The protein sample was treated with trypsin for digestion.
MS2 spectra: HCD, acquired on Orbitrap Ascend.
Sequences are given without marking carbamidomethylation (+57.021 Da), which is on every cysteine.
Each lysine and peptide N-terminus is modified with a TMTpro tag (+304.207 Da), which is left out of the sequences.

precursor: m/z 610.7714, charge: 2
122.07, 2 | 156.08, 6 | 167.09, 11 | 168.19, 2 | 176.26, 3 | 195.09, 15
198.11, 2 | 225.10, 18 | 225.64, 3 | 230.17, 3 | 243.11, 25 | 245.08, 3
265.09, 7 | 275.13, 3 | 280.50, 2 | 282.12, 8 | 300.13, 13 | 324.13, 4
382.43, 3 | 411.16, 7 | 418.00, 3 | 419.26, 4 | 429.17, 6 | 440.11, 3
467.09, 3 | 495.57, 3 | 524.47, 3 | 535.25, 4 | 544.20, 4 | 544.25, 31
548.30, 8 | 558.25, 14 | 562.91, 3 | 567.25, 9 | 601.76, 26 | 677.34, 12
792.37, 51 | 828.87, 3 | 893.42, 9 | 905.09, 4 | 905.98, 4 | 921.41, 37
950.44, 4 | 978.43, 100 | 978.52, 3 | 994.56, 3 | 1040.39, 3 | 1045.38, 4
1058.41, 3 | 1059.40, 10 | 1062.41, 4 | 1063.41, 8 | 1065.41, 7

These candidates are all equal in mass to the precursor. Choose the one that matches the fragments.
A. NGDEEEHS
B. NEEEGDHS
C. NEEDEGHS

C
Matched b and y ion counts: 4 for A, 7 for B and 11 for C.

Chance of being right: 99%
Fragment annotation: 167.09 int. GH-CO, 195.09 int. GH, 225.10 y2-H2O, 243.11 y2, 245.08 int. ED, 282.12 y3-H2O, 300.13 y3, 324.13 int. EGH, 411.16 y4-H2O, 419.26 b1, 429.17 y4, 544.20 y5, 548.30 b2, 558.25 b7 2+, 601.76 p-H2O 2+, 677.34 b3, 792.37 b4, 893.42 a5, 921.41 b5, 950.44 a6, 978.43 b6